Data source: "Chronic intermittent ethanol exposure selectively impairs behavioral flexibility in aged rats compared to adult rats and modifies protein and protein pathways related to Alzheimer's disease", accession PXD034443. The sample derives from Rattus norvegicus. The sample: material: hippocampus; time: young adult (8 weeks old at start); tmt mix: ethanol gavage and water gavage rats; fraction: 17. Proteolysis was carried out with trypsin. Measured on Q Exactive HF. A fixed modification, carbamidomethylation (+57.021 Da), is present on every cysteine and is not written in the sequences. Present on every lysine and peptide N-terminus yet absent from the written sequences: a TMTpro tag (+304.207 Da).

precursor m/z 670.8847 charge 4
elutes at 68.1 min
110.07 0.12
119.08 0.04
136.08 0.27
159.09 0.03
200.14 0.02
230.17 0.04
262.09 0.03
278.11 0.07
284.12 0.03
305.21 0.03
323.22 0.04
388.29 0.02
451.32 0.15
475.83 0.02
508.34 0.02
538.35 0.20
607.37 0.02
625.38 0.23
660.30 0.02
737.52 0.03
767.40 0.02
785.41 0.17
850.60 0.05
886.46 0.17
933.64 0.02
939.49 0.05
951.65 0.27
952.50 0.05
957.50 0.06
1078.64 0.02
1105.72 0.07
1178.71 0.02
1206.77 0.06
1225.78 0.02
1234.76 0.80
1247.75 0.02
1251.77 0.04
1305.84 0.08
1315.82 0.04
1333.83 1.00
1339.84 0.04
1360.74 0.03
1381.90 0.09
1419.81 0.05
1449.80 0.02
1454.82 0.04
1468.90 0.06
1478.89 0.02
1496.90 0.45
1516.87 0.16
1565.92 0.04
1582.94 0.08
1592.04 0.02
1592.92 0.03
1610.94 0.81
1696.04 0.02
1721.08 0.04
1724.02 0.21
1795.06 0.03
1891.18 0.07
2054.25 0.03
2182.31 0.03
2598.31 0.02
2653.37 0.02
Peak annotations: 136.08 immonium Y, 262.09 int(TC), 278.11 int(YN), 284.12 int(PGE), 305.21 intact tag, 451.32 y(1)+, 538.35 y(2)+, 607.37 y(3)-H2O+, 625.38 y(3)+, 660.30 int(PGEVYN), 737.52 b(1)+, 767.40 y(4)-H2O+, 785.41 y(4)+, 850.60 b(2)+, 886.46 y(5)+, 933.64 b(3)-H2O+, 939.49 y(6)-H2O+, 951.65 b(3)+, 957.50 y(6)+, 1105.72 b(5)+, 1206.77 a(6)+, 1234.76 b(6)+, 1305.84 a(7)+, 1315.82 b(7)-H2O+, 1333.83 b(7)+, 1468.90 a(8)+, 1478.89 b(8)-H2O+, 1496.90 b(8)+, 1582.94 a(9)+, 1592.92 b(9)-H2O+, 1610.94 b(9)+, 1696.04 a(10)+, 1724.02 b(10)+, 1795.06 b(11)+
Top hit: KLTPGEVYNLATCSSK (99%)
Mods: only the fixed ones
Formula: C100[13C]21H201N23[15N]6O35S
Theoretical neutral mass: 2679.5087 Da
Cleavages seen: 14 of 15
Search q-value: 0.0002
Protein: Neuronal pentraxin-1 (Nptx1, P47971)
Taxon: Rattus norvegicus
Neutral mass: 2679.510 Da
Order not shown by the fragments: P4-G5